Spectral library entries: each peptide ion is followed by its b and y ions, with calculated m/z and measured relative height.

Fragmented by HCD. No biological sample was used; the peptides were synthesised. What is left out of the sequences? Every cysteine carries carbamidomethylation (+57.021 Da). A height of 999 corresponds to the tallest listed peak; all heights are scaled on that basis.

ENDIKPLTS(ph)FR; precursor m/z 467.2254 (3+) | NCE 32
175.119 559 y_1
244.093 120 b_2
322.187 949 y_2
359.120 90 b_3
400.689 480 y_6++
464.736 559 y_7++
489.186 220 y_3
590.233 210 y_4
800.370 999 y_6

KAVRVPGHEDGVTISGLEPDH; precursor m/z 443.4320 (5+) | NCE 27
156.077 739 y_1
184.582 110 y_3++
200.139 10 b_2
271.104 220 y_2
305.645 60 y_5++
334.156 20 y_6++
363.865 10 b_10+++
368.156 999 y_3
382.872 80 b_11+++
415.895 130 b_12+++
423.259 50 b_8++
449.577 539 b_13+++
487.780 50 b_9++
497.199 300 y_4
516.283 60 b_15+++
521.574 70 y_15+++
535.290 50 b_16+++
554.377 40 b_5
573.804 410 b_11++
623.339 689 b_12++
667.305 180 y_6
673.862 799 b_13++
730.404 90 b_14++
781.858 40 y_15++
802.431 180 b_16++
845.510 20 b_8

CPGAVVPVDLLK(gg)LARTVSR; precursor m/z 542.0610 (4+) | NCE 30
175.119 20 y_1
315.112 10 b_3
345.206 20 y_6++
386.149 60 b_4
386.575 20 y_9+++
401.748 20 y_7++
424.270 40 y_10+++
485.218 320 b_5
522.817 200 y_8++
527.986 460 y_13+++
561.009 10 y_14+++
579.359 270 y_9++
584.286 470 b_6
635.901 210 y_10++
693.415 999 y_11++
742.949 270 y_12++
791.475 599 y_13++
895.434 50 b_9
1008.518 10 b_10

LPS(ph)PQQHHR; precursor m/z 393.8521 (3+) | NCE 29
175.119 516 y_1
211.144 133 b_2
225.122 67 y_3++
312.178 583 y_2
353.181 83 y_5++
401.707 999 y_6++
449.237 450 y_3
533.733 50 y_8++
577.295 500 y_4
705.354 283 y_5
802.407 283 y_6

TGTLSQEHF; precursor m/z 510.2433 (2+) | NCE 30
159.076 310 b_2
166.086 689 y_1
260.124 330 b_3
303.145 250 y_2
373.208 20 b_4
380.685 40 y_6++
427.704 50 b_8++
431.209 50 y_7++
432.188 110 y_3
460.240 10 b_5
560.246 110 y_4
647.278 999 y_5
760.362 410 y_6
861.410 200 y_7
918.432 140 y_8

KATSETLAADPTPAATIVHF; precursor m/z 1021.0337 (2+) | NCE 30
200.139 70 b_2
301.187 110 b_3
303.145 949 y_2
402.214 400 y_3
517.262 120 b_5
616.345 140 y_5
618.309 190 b_6
731.393 330 b_7
763.888 130 b_16++
802.430 290 b_8
855.472 809 y_8
873.468 440 b_9
938.494 220 b_19++
988.495 999 b_10
1053.573 839 y_10
1168.600 380 y_11
1186.595 300 b_12
1239.637 240 y_12
1310.674 170 y_13

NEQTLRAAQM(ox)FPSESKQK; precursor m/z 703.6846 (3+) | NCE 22
580.280 749 b_10++
803.426 999 y_7
869.451 250 y_15++
933.481 500 y_16++

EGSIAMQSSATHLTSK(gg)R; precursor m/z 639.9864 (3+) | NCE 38
175.119 310 y_1
187.071 200 b_2
274.103 280 b_3
387.187 40 b_4
417.257 90 y_2
428.243 290 y_6++
478.767 130 y_7++
504.289 290 y_3
514.286 80 y_8++
557.802 170 y_9++
601.318 330 y_10++
605.337 919 y_4
665.347 160 y_11++
718.421 999 y_5
730.867 350 y_12++
766.386 290 y_13++
855.480 739 y_6
956.527 569 y_7
1027.564 250 y_8
1114.596 300 y_9
1201.628 569 y_10
1329.687 120 y_11

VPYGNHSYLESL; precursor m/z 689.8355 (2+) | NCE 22
132.102 110 y_1
219.134 689 y_2
348.177 220 y_3
461.261 80 y_4
516.251 220 b_9++
580.772 859 b_10++
624.288 999 b_11++
640.301 599 y_11++
755.347 70 b_7
918.410 180 b_8
1031.495 480 b_9
1160.537 749 b_10
1182.543 160 y_10
1247.569 80 b_11

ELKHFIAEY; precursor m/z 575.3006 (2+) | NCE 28
182.081 999 y_1
243.134 71 b_2
311.124 143 y_2
371.229 41 b_3
382.161 204 y_3
384.724 51 b_6++
420.242 82 b_7++
454.237 41 y_7++
484.764 438 b_8++
495.245 41 y_4
508.288 92 b_4
510.779 82 y_8++
655.356 326 b_5
768.440 489 b_6
779.372 82 y_6
839.477 449 b_7
907.467 184 y_7
968.520 398 b_8